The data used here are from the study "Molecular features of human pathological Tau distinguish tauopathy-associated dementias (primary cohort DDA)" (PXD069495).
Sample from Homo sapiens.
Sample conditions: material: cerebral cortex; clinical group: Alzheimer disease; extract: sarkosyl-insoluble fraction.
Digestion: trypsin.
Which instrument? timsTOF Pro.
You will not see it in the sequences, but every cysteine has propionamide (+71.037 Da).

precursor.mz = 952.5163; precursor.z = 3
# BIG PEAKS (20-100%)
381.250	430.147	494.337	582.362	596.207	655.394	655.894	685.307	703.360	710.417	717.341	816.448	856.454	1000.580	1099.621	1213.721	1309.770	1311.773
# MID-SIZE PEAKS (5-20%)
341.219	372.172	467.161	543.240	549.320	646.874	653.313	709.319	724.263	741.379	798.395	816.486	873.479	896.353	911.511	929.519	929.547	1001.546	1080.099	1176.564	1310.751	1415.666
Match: LLNQLQYCEEAGIPLVAIIGEQELK
Assignment confidence: good
Chemical formula: C128H211N31O40S; Calculated mass: 2854.5150 Da; Cleavages seen: 11 of 24; Stretches of unproven order: L1-N3, Q4-L5, C8-E9, E10-I13, P14-L15, G20-K25
Identified fragments: y6 at 703.36 | y7 at 816.45 | y8 at 929.52 | y9 at 1000.58 | y10 at 1099.62 | y12 at 1309.77 | y12 2+ at 655.39 | b3 at 341.22 | b5 at 582.36 | b6 at 710.42 | b7 at 873.48 | b9 at 1176.56 | y8-H2O at 911.51 | y12-NH3 2+ at 646.87 | b7-NH3 at 856.45 | b12-H2O at 1415.67 | int GIPL at 381.25 | int YCE at 467.16 | y12 2+ iso1 at 655.89